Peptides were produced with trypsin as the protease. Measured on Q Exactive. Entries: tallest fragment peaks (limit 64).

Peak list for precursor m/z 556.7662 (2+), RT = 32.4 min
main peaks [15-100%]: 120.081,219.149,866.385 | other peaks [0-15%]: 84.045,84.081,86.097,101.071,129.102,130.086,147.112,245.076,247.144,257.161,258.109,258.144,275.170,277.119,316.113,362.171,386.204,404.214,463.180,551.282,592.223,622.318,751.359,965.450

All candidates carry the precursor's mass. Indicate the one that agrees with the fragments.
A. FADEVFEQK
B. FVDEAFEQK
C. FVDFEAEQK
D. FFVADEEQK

B
The number of matched b and y ions is 6 for A, 10 for B, 8 for C and 4 for D.

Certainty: 99%
Explained peaks:
84.05: imm. E-H2O
84.08: imm. K-NH3
101.07: imm. Q
120.08: imm. F
129.10: y1-H2O
130.09: y1-NH3
147.11: y1
219.15: a2
245.08: int DE
247.14: b2
257.16: y2-H2O
258.11: int EQ
258.14: y2-NH3
275.17: y2
277.12: int FE
316.11: int DEA
362.17: b3
386.20: y3-H2O
404.21: y3
463.18: int DEAF
551.28: y4
622.32: y5
751.36: y6
866.39: y7
965.45: y8